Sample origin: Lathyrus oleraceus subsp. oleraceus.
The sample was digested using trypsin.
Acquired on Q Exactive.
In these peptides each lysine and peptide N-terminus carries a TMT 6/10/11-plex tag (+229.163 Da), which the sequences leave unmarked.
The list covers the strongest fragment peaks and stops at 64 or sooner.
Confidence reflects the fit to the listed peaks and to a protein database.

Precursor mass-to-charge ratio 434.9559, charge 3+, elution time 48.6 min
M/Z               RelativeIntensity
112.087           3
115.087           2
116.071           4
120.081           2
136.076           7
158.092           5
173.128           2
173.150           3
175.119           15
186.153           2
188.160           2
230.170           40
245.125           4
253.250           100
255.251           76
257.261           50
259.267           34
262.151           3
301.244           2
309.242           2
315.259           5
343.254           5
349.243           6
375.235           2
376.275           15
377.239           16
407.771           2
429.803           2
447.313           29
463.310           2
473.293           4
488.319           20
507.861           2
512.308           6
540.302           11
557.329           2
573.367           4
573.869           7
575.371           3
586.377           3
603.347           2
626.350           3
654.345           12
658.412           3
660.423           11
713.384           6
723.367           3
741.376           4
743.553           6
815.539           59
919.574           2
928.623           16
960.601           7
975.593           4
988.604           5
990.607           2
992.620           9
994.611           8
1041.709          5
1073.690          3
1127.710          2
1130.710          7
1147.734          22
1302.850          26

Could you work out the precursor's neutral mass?
The expression (m/z − 1.00728) × 3 evaluates to 1301.846 Da.

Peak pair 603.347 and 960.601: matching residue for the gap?
The separation is 357.254, consistent with lysine (K) with a TMT 6/10/11-plex tag at residue mass 357.258.

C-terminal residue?
It is arginine (R).

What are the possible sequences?
IKDLLSR
Conf.: very strong, 98%

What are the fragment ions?
y1 = 175.119; y2 = 262.151; y3 = 375.235; y4 = 488.319; y5 = 603.347; y6 = 960.601; b1 = 343.254; b3 = 815.539; b4 = 928.623; b5 = 1041.709; y1-NH3 = 158.092; y2-NH3 = 245.125; a1 = 315.259; prec = 1302.850; internal KDL = 586.377; immonium R-NH3 = 112.087; cleaved tag = 230.170